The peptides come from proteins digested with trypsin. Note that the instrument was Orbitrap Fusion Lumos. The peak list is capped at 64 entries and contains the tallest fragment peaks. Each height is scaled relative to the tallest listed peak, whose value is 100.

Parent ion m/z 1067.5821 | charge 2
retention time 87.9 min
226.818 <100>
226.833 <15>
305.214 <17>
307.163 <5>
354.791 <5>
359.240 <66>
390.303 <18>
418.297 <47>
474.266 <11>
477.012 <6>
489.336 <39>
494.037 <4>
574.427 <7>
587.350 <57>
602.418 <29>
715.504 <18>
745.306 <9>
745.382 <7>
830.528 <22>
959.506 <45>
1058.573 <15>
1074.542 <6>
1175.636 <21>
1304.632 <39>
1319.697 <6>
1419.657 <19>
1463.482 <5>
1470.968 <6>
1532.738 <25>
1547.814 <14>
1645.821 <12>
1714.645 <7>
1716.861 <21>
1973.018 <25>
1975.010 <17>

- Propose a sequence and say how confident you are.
  (+304.21)-LALLDETDSGLDIDALR
P(correct): 0.99
Other candidates: none close

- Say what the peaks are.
  305.21 (tag ion), 359.24 (y3), 390.30 (a1), 418.30 (b1), 474.27 (y4), 489.34 (b2), 574.43 (a3), 587.35 (y5), 602.42 (b3), 715.50 (b4), 830.53 (b5), 959.51 (y9), 1058.57 (precursor-H2O++), 1074.54 (y10), 1175.64 (b8), 1304.63 (y12), 1319.70 (b10), 1419.66 (y13), 1532.74 (y14), 1547.81 (b12), 1645.82 (y15), 1716.86 (y16)

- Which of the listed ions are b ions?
  b1, b2, b3, b4, b5, b8, b10 and b12.

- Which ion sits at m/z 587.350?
  The peak at m/z 587.350 is y5: the last 5 residues (IDALR), charge 1+.

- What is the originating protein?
  Iron-regulated ABC transporter ATPase subunit SufC (sufC, Q6MRA5), residues 172 to 188.

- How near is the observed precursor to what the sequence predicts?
  Since the calculated m/z is 1067.5818, the error works out to +0.3 ppm.